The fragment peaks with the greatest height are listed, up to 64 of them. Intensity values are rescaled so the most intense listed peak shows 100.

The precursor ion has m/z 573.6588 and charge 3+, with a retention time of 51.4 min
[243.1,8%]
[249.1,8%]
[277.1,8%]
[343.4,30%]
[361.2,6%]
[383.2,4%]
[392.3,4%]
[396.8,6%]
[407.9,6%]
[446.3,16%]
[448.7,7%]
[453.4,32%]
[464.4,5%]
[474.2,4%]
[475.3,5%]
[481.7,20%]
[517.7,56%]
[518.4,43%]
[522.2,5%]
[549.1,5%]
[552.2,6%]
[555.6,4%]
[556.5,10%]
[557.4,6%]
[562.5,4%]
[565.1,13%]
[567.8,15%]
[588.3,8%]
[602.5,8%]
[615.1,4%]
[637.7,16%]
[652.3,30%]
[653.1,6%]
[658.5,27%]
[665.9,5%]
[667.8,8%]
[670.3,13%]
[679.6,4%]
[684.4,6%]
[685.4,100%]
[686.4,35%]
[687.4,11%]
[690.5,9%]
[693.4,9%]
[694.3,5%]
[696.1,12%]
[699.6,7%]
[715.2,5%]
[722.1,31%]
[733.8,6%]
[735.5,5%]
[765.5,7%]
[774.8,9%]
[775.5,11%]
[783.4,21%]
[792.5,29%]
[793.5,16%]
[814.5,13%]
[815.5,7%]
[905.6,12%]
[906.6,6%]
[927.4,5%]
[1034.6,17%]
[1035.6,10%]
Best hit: RYLPYVIEPAAGLTR
Certainty: 99%
Theoretical neutral mass: 1717.9515 Da
Error: +1.8 ppm
Bonds covered: 8 of 14
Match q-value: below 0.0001
Source protein: Glycine--tRNA ligase (glyQS, U1GP05)
Location: 317-331
Organism: Cutibacterium granulosum
Ions assigned:
ion	m/z
y7	685.4
b8^2+	517.7
y7 iso1	686.4
b7^2+	453.4
b13^2+	722.1
y7^2+	343.4
b6	792.5
b8	1034.6
b11^2+	637.7
y4	446.3
b6 iso1	793.5
prec-18^3+	567.8
y8	814.5
b7	905.6
b6-17	775.5
b8 iso1	1035.6
b5	693.4
y6	588.3
y8 iso1	815.5
b6^2+	396.8
b7 iso1	906.6
y8^2+	407.9
b5 iso1	694.3
b12^2+	665.9
y9^2+	464.4

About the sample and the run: Source species: Cutibacterium granulosum DSM 20700. For digestion, trypsin was used. Mass spectrometer Orbitrap Fusion Lumos, fragmentation CID. Fragment tolerance: 0.5 m/z.